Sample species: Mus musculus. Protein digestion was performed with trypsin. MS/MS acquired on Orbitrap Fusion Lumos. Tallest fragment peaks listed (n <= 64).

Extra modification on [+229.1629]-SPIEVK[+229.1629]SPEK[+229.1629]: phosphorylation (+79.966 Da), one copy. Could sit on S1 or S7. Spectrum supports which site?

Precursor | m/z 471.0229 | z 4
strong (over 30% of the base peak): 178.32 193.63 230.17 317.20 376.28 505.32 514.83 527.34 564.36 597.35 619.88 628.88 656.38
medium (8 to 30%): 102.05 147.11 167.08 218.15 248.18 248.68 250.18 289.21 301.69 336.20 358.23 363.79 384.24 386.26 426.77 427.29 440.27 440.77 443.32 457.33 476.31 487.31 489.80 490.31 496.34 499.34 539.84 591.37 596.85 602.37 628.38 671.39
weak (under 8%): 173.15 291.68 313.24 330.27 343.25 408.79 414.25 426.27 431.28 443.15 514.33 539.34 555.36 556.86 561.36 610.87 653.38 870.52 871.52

Site = S7; peptide = [+229.1629]-SPIEVK[+229.1629]S[+79.9663]PEK[+229.1629]. Checked against b(1)+ at 317.20, b(3)+ at 527.34 and b(4)+ at 656.38: S7 fits, no fit for S1.

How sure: very strong
Matched peaks:
  376.28 y(1)+ +K[+229.1629]
  505.32 y(2)+ +E
  602.37 y(3)+ +P
  301.69 y(3)++
  317.20 b(1)+ +[+229.1629]-S
  414.25 b(2)+ +P
  527.34 b(3)+ +I
  656.38 b(4)+ +E
  556.86 b(6)++ +VK[+229.1629]
  487.31 y(2)-H2O+
  671.39 y(4)-H3PO4+
  336.20 y(4)-H3PO4++
  514.83 y(5)-H3PO4++
  564.36 y(6)-H3PO4++
  628.88 y(7)-H3PO4++
  591.37 b(7)-H3PO4++
  289.21 a(1)+
  386.26 a(2)+
  499.34 a(3)+
  628.38 a(4)+
  457.33 VK[+229.1629] internal
  102.05 immonium E
  230.17 whole tag